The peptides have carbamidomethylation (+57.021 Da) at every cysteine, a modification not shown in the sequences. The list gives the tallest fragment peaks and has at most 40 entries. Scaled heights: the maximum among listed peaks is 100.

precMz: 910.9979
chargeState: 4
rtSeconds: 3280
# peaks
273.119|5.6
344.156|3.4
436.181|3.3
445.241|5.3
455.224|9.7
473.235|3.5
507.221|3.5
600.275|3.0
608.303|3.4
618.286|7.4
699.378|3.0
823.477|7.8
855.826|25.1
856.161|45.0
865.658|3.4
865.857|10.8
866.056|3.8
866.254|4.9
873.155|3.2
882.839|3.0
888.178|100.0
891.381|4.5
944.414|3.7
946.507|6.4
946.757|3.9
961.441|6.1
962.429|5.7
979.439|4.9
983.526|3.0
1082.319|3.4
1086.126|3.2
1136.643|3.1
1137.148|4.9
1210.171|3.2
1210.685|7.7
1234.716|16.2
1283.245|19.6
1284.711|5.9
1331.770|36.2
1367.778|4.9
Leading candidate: GSGTGIYSNAAPPPVTYQGNLYR[Dimethyl]PLLR[Dimethyl]GQAQIPK [very weak, 30%]
Precursor neutral mass: 3639.962 Da
Labelled peaks:
1086.126 → y18^2
1136.643 → y19^2
1234.716 → y21^2
823.477 → y21^3
1283.245 → y22^2
855.826 → y22^3
1331.770 → y23^2
888.178 → y23^3
473.235 → b6
979.439 → b11
455.224 → b6-H2O
618.286 → b7-H2O
891.381 → b10-NH3
961.441 → b11-H2O
962.429 → b11-NH3
445.241 → a6
273.119 → internal SNA
344.156 → internal SNAA
436.181 → internal YSNA
856.161 → y22^3 iso1
1137.148 → y19^2 iso1

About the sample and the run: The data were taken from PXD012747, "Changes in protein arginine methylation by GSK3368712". This sample is of Homo sapiens origin. The enzyme used for digestion was trypsin. Fragmentation was done with HCD.